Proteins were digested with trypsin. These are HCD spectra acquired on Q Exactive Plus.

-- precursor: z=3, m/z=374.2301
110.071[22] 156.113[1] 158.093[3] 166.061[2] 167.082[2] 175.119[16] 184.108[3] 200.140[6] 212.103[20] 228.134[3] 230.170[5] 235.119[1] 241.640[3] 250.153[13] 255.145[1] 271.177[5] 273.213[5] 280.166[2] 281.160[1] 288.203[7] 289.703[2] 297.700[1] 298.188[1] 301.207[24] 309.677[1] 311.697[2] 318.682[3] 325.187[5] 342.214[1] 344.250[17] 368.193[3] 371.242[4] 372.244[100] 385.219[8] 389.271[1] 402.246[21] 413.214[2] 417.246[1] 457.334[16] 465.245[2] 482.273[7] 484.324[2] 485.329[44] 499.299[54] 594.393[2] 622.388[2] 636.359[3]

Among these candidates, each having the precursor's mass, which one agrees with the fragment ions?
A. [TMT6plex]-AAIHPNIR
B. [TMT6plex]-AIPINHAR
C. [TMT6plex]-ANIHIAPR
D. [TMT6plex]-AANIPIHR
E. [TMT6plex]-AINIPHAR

A. Matching the b and y ions to the spectrum gives 13 for A, 2 for B, 2 for C, 3 for D and 2 for E.

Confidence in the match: near certain, 99%
Peak labels: [(175.119, "y1"), (288.203, "y2"), (402.246, "y3"), (499.299, "y4"), (250.153, "y4 2+"), (636.359, "y5"), (318.682, "y5 2+"), (301.207, "b1"), (372.244, "b2"), (485.329, "b3"), (622.388, "b4"), (311.697, "b4 2+"), (417.246, "b6 2+"), (158.093, "y1-NH3"), (271.177, "y2-NH3"), (385.219, "y3-NH3"), (482.273, "y4-NH3"), (241.640, "y4-NH3 2+"), (273.213, "a1"), (344.250, "a2"), (457.334, "a3"), (594.393, "a4"), (184.108, "int(PN-CO)"), (200.140, "int(NI-CO)"), (212.103, "int(PN)"), (228.134, "int(NI)"), (235.119, "int(HP)"), (325.187, "int(PNI)"), (110.071, "immonium H"), (230.170, "cleaved tag")]